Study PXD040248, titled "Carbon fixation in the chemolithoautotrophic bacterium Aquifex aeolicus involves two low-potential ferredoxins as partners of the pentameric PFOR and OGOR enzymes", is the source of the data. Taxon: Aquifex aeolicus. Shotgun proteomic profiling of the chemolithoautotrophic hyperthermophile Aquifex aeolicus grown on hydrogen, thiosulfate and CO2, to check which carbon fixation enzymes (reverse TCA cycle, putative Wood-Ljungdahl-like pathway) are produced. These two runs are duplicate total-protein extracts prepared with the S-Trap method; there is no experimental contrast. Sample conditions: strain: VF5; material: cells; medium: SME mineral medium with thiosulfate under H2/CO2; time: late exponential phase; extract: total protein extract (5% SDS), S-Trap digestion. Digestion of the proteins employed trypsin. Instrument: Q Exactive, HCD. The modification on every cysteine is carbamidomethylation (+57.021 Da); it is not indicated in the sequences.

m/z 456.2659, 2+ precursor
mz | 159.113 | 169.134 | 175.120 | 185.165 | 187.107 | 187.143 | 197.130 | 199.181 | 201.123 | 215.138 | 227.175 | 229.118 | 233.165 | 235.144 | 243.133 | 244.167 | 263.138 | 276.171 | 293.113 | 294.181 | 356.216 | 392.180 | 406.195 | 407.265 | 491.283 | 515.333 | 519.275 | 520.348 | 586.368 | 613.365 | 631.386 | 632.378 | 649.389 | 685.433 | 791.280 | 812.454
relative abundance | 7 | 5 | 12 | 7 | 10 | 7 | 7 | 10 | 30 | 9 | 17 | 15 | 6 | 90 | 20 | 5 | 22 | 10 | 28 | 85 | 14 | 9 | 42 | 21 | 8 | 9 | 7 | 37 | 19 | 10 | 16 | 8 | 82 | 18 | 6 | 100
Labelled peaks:
294.181 → y2 +FK
407.265 → y3 +I
520.348 → y4 +L
649.389 → y5 +E
812.454 → y6 +Y
263.138 → b2 +VY
392.180 → b3 +E
276.171 → y2-H2O
631.386 → y5-H2O
235.144 → a2
199.181 → internal LI-CO
215.138 → internal EL-CO
227.175 → internal LI
243.133 → internal EL
293.113 → internal YE
356.216 → internal ELI
406.195 → internal YEL
First choice: VYELIFK
Probability correct: 99%
Elemental formula: C46H70N8O11; Matched intensity: 75%; Bond coverage: 5 of 6; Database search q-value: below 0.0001; From protein: Reverse gyrase 2 (rgy2, O67226); Protein's organism: Aquifex aeolicus; Neutral mass: 910.517 Da; Residues the ladder does not order: F6-K7